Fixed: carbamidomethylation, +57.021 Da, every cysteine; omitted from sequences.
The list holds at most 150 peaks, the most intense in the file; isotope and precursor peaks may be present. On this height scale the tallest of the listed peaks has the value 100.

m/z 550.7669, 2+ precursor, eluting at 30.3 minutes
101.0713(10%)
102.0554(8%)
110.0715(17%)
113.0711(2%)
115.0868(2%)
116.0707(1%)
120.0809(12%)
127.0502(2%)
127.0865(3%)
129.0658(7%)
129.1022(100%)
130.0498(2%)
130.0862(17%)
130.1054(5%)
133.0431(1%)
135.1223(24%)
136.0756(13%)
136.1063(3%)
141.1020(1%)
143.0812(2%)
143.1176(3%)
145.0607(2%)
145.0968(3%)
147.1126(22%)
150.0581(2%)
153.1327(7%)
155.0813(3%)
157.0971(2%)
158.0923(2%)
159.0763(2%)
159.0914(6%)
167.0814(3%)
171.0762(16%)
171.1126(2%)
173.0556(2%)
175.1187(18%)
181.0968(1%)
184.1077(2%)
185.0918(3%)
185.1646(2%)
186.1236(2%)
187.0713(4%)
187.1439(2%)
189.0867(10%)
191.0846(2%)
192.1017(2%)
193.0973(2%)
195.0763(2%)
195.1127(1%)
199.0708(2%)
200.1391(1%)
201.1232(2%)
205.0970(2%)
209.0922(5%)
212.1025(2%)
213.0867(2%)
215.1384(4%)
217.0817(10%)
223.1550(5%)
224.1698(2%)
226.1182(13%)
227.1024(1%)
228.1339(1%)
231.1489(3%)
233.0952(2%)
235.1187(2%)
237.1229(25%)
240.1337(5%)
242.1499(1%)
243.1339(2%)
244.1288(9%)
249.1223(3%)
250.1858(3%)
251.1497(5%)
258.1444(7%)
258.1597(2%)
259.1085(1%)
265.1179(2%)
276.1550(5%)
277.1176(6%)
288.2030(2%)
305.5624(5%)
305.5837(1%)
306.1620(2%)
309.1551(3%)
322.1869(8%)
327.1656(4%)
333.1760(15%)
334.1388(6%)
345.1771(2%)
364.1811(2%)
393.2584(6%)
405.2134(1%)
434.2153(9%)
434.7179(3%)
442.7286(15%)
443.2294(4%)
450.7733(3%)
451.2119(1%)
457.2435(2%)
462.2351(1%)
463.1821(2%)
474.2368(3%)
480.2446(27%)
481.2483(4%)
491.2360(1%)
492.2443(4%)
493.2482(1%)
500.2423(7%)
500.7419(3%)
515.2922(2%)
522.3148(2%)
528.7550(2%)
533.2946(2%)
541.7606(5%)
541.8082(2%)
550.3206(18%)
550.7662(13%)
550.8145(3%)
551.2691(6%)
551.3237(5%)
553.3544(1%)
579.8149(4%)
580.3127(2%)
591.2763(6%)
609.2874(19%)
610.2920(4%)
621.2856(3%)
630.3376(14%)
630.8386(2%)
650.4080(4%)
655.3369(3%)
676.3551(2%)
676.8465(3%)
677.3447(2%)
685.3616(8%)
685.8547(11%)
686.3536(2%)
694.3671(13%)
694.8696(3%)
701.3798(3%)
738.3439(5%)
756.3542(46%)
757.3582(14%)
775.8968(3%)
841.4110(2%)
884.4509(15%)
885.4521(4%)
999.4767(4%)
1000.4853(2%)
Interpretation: TDKFEFGEK [0.99]
Calculated monoisotopic mass: 1099.5186 Da | Intensity explained: 50% | Bonds covered: 8 of 8 | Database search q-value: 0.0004 | Source protein: Troponin T, fast skeletal muscle (Tnnt3, Q9QZ47) | Observed mass: 1099.519 Da | Cleavage: one end was not made by the enzyme | Residues whose order the peaks leave open: none
Assignments:
102.0554  imm. E
120.0809  imm. F
129.1022  y1-18
130.0862  y1-17
130.1054  y1-18+i
147.1126  y1
189.0867  a2
199.0708  b2-18
217.0817  b2
258.1444  y2-18
276.1550  y2
327.1656  b3-18
333.1760  y3
334.1388  int(EFG)
345.1771  b3
405.2134  int(KFE)
434.2153  y7-17^2
434.7179  y7-17^2+i
442.7286  y7^2
443.2294  y7^2+i
462.2351  y4-18
463.1821  int(EFGE)
474.2368  b4-18
480.2446  y4
481.2483  y4+i
491.2360  y8-18^2
492.2443  b4
493.2482  b4+i
500.2423  y8^2
500.7419  y8^2+i
541.7606  prec-18^2
550.7662  prec^2
551.2691  prec^2+i
591.2763  y5-18
609.2874  y5
610.2920  y5+i
621.2856  b5
738.3439  y6-18
756.3542  y6
757.3582  y6+i
884.4509  y7
885.4521  y7+i
999.4767  y8
1000.4853  y8+i

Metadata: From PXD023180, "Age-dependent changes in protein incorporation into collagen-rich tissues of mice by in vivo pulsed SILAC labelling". The analysed material came from Mus musculus. The sample: treatment: pulsed SILAC heavy lysine diet. The peptides result from digestion with trypsin. Note that fragmentation was by HCD.